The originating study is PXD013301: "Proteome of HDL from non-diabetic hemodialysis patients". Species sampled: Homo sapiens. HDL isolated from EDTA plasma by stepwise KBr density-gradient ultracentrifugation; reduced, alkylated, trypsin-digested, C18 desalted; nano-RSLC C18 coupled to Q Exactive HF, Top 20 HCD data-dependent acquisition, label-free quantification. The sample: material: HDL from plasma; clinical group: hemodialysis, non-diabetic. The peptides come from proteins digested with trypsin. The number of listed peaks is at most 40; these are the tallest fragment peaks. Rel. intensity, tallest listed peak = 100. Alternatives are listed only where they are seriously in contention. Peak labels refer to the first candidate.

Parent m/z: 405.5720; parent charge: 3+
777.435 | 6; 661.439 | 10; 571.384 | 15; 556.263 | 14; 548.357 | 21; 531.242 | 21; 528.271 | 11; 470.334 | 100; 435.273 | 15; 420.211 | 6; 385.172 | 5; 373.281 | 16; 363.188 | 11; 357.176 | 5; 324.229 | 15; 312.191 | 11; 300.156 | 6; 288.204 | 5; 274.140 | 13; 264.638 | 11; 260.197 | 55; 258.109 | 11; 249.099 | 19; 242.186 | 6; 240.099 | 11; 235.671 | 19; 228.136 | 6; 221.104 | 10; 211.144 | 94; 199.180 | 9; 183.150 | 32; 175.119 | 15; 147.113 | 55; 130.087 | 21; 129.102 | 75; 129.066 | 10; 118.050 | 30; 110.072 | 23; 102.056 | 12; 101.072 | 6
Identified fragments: y1 at 147.113; y2 at 260.197; y3 at 373.281; y4 at 470.334; y4 2+ at 235.671; y5 at 571.384; b2 at 274.140; b4 at 531.242; y1-H2O at 129.102; y1-NH3 at 130.087; y2-H2O at 242.186; b3-H2O at 385.172; internal LTP at 312.191; internal PLI at 324.229; Imm-Q at 101.072; Imm-E at 102.056
Peptide matches:
- SK[Carboxymethyl]EQLTPLIK | 70%
Observed mass: 1213.694 Da